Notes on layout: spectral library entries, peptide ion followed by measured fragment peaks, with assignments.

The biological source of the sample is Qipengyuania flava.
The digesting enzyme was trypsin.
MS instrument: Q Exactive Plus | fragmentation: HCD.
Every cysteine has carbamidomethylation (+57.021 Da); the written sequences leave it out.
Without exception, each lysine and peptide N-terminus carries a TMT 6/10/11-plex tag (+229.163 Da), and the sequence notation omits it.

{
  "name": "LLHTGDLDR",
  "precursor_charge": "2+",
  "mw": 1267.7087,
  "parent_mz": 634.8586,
  "mz": [102.055, 110.071, 112.087, 115.087, 116.071, 120.081, 136.075, 141.102, 156.123, 157.133, 158.093, 158.129, 167.093, 169.097, 173.150, 175.119, 175.155, 188.160, 226.118, 230.170, 247.197, 248.180, 273.120, 290.146, 315.258, 330.235, 343.253, 358.228, 376.275, 403.229, 428.342, 433.750, 435.283, 447.312, 456.337, 539.299, 547.800, 578.314, 591.371, 593.398, 600.361, 601.862, 602.779, 603.862, 604.846, 613.011, 613.341, 613.683, 625.856, 626.353, 645.344, 676.326, 677.382, 734.396, 813.386, 840.447, 866.491, 910.529, 926.464, 933.970, 1094.588, 1095.566, 1110.593, 1111.601],
  "rel_int": [69, 498, 84, 32, 32, 61, 112, 28, 30, 73, 114, 31, 33, 31, 59, 686, 110, 111, 29, 1000, 29, 562, 29, 33, 167, 35, 301, 148, 218, 327, 32, 133, 69, 34, 144, 28, 34, 64, 88, 74, 28, 110, 61, 130, 58, 78, 122, 34, 82, 108, 34, 29, 71, 30, 134, 34, 184, 56, 167, 29, 154, 69, 180, 252],
  "label": ["", "imm(H)", "imm(R-NH3)", "", "", "", "", "", "", "", "y1-NH3", "", "", "", "", "y1", "", "", "", "tag ion", "", "", "y2-NH3", "y2", "a1", "", "b1", "", "", "y3", "a2", "b6++", "", "", "b2", "", "b8++", "", "", "b3", "", "", "", "", "", "", "", "", "precursor-H2O++", "precursor-NH3++", "", "y6", "", "", "y7", "", "b6", "", "y8", "", "b8", "", "", ""]
}
Match probability: 98%